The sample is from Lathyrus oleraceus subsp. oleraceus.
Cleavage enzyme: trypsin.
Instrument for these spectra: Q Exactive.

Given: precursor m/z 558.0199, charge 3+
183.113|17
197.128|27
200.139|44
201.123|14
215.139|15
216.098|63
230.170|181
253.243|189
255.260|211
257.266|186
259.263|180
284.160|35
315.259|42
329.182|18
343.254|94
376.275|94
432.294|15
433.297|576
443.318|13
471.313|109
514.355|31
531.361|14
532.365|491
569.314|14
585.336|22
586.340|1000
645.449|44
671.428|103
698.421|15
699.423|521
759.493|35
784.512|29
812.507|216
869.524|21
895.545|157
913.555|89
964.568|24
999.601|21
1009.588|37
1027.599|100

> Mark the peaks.
y1 (376.28) | y2 (433.30) | y3 (532.37) | y4 (645.45) | y5 (759.49) | b1 (343.25) | b2 (471.31) | b3 (586.34) | b4 (699.42) | b5 (812.51) | b6 (913.56) | b7 (1027.60) | y3-H2O (514.36) | b3-NH3 (569.31) | b6-H2O (895.55) | b7-H2O (1009.59) | a1 (315.26) | a2 (443.32) | a4 (671.43) | a5 (784.51) | a7 (999.60) | LT-H2O internal (197.13) | LT internal (215.14) | TN internal (216.10) | LTN internal (329.18) | tag ion (230.17)

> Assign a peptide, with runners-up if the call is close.
[+229.1629]-IQDILTNIVGK[+229.1629] - near certain

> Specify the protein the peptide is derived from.
Glutaredoxin-C4 (KIW84_013931, A0A9D5GYG8, Pisum sativum), residues 84 to 94.

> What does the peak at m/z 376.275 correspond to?
Peak at m/z 376.275, assigned y1: the last residue (K), charge 1+.

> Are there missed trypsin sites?
No missed cleavages.